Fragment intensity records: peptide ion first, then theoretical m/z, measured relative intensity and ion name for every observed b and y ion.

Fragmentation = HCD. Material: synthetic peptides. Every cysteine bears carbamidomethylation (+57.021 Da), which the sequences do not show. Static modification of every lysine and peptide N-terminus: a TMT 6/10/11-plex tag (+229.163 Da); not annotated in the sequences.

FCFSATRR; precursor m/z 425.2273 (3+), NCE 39
166.114   2.0 (y2++)
175.119   93.0 (y1)
216.638   3.0 (y3++)
252.156   6.0 (y4++)
295.672   9.0 (y5++)
331.220   3.0 (y2)
369.206   7.0 (y6++)
377.239   64.0 (b1)
432.268   8.0 (y3)
449.222   27.0 (y7++)
503.305   8.0 (y4)
537.269   100.0 (b2)
550.281   10.0 (b7++)
590.337   11.0 (y5)
684.338   16.0 (b3)
737.405   4.0 (y6)
771.370   9.0 (b4)
842.407   3.0 (b5)
897.436   3.0 (y7)
943.455   2.0 (b6)

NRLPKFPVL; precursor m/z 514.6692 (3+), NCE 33
132.102   28.0 (y1)
231.170   16.0 (y2)
250.661   80.0 (b2++)
307.203   24.0 (b3++)
328.223   100.0 (y3)
465.305   16.0 (y6++)
475.292   36.0 (y4)
500.314   32.0 (b2)
534.358   44.0 (b5++)
607.892   40.0 (b6++)
613.398   16.0 (b3)
656.419   4.0 (b7++)
705.953   20.0 (b8++)
929.602   20.0 (y6)
1042.686   12.0 (y7)

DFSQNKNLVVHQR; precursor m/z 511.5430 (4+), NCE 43
175.119   66.0 (y1)
220.622   37.0 (y3++)
270.156   10.0 (y4++)
303.178   40.0 (y2)
319.690   2.0 (y5++)
345.197   98.0 (b1)
440.236   70.0 (y3)
492.266   87.0 (b2)
539.305   100.0 (y4)
579.298   54.0 (b3)
589.832   46.0 (b6++)
611.883   6.0 (y8++)
638.373   50.0 (y5)
646.854   74.0 (b7++)
668.904   3.0 (y9++)
703.396   7.0 (b8++)
707.356   21.0 (b4)
751.457   7.0 (y6)
752.930   1.0 (b9++)
821.399   7.0 (b5)
865.500   7.0 (y7)

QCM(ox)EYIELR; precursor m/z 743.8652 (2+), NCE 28
175.119   31.0 (y1)
288.203   100.0 (y2)
358.229   19.0 (b1)
417.246   4.0 (y3)
518.259   4.0 (b2)
530.330   2.0 (y4)
665.295   1.0 (b3)
693.393   12.0 (y5)
794.337   7.0 (b4)
822.436   2.0 (y6)
957.401   4.0 (b5)
1070.485   3.0 (b6)
1129.502   2.0 (y8)
1199.527   12.0 (b7)
1312.611   2.0 (b8)

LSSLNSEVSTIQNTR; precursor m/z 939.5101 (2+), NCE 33
175.119   40.0 (y1)
276.167   9.0 (y2)
343.254   100.0 (b1)
390.210   13.0 (y3)
430.286   37.0 (b2)
517.318   49.0 (b3)
518.268   20.0 (y4)
630.402   35.0 (b4)
631.352   11.0 (y5)
732.400   14.0 (y6)
744.445   37.0 (b5)
819.432   30.0 (y7)
831.477   15.0 (b6)
918.500   48.0 (y8)
960.520   55.0 (b7)
1047.543   13.0 (y9)
1059.588   36.0 (b8)
1134.575   23.0 (y10)
1146.620   13.0 (b9)
1247.668   11.0 (b10)
1248.618   37.0 (y11)
1360.752   9.0 (b11)
1361.702   15.0 (y12)
1448.734   15.0 (y13)
1488.811   7.0 (b12)
1535.766   40.0 (y14)

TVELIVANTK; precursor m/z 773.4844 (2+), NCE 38
331.218   56.0 (b1)
376.276   56.0 (y1)
430.286   32.0 (b2)
477.323   28.0 (y2)
559.329   100.0 (b3)
591.366   34.0 (y3)
662.403   59.0 (y4)
672.413   95.0 (b4)
761.472   57.0 (y5)
785.497   69.0 (b5)
874.556   28.0 (y6)
884.565   37.0 (b6)
955.603   16.0 (b7)
987.640   15.0 (y7)
1069.646   5.0 (b8)
1116.683   13.0 (y8)
1215.751   9.0 (y9)

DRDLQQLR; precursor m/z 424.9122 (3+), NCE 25
175.119   92.0 (y1)
251.153   35.0 (b2++)
288.203   17.0 (y2)
308.666   100.0 (b3++)
345.197   11.0 (b1)
365.208   9.0 (b4++)
416.262   49.0 (y3)
429.238   25.0 (b5++)
464.770   40.0 (y7++)
493.267   88.0 (b6++)
501.298   16.0 (b2)
544.320   49.0 (y4)
549.809   91.0 (b7++)
657.404   39.0 (y5)
772.431   16.0 (y6)

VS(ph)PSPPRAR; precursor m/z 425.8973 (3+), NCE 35
175.119   13.0 (y1)
246.156   3.0 (y2)
250.159   6.0 (y4++)
298.685   95.0 (y5++)
329.239   10.0 (b1)
342.201   7.0 (y6++)
390.727   100.0 (y7++)
402.257   1.0 (y3)
496.237   7.0 (b2)
499.310   11.0 (y4)
596.363   13.0 (y5)
683.395   4.0 (y6)

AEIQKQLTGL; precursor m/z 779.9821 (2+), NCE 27
290.171   2.0 (y3)
301.207   18.0 (b1)
430.250   25.0 (b2)
514.829   17.0 (b5++)
543.334   15.0 (b3)
578.858   38.0 (b6++)
635.400   94.0 (b7++)
671.393   13.0 (b4)
685.924   100.0 (b8++)
714.435   44.0 (b9++)
888.572   6.0 (y6)
1016.630   9.0 (y7)
1028.651   3.0 (b5)
1129.714   8.0 (y8)
1258.757   5.0 (y9)

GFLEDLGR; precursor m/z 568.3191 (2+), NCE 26
175.119   7.0 (y1)
232.140   1.0 (y2)
287.192   2.0 (b1)
345.224   95.0 (y3)
434.260   3.0 (b2)
460.251   10.0 (y4)
547.344   4.0 (b3)
676.387   10.0 (b4)
702.378   2.0 (y6)
791.414   100.0 (b5)
849.446   2.0 (y7)
904.498   7.0 (b6)
961.519   9.0 (b7)

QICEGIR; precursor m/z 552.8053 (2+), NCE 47
175.119   100.0 (y1)
288.203   6.0 (y2)
345.224   53.0 (y3)
358.229   89.0 (b1)
471.313   49.0 (b2)
474.267   9.0 (y4)
631.344   28.0 (b3)
634.298   13.0 (y5)
747.382   14.0 (y6)
760.386   21.0 (b4)
817.408   24.0 (b5)

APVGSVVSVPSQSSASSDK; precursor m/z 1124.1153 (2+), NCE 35
301.207   38.0 (b1)
376.276   43.0 (y1)
398.260   5.0 (b2)
491.303   5.0 (y2)
497.328   9.0 (b3)
554.350   6.0 (b4)
578.335   10.0 (y3)
611.809   1.0 (y10++)
641.382   19.0 (b5)
665.367   13.0 (y4)
736.404   7.0 (y5)
740.450   23.0 (b6)
823.436   9.0 (y6)
839.519   24.0 (b7)
910.468   13.0 (y7)
926.551   36.0 (b8)
974.015   2.0 (y18++)
1025.619   19.0 (b9)
1038.526   4.0 (y8)
1125.558   5.0 (y9)
1209.704   1.0 (b11)
1222.611   100.0 (y10)
1321.680   9.0 (y11)
1337.763   1.0 (b12)
1408.712   19.0 (y12)
1507.780   12.0 (y13)
1606.849   3.0 (y14)
1693.881   2.0 (y15)
1750.902   5.0 (y16)
1871.955   3.0 (b18)
1947.023   7.0 (y18)

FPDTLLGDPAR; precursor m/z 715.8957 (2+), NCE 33
175.119   12.0 (y1)
343.209   100.0 (y3)
377.239   26.0 (b1)
589.318   12.0 (b3)
690.366   2.0 (b4)
803.450   3.0 (b5)
842.473   6.0 (y8)
916.534   2.0 (b6)
1054.553   10.0 (y10)
1088.583   22.0 (b8)